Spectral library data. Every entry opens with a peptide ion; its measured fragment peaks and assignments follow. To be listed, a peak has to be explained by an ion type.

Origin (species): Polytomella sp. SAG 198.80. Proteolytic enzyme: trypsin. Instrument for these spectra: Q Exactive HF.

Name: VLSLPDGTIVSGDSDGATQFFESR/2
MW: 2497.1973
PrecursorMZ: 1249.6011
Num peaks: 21
262.151 1 y2
282.180 4 b3-H2O
300.191 3 b3
371.156 2 int PDGT
391.197 1 y3
484.241 3 int PDGTI
538.259 2 y4
583.308 3 int PDGTIV
685.331 4 y5
765.405 2 b8-H2O
813.381 2 y6
914.428 7 y7
1042.489 39 y9
1157.506 6 y10
1244.555 33 y11
1359.571 9 y12
1416.600 26 y13
1503.630 100 y14
1602.697 75 y15
1715.755 13 y16
2085.917 48 y20
Certainty: confident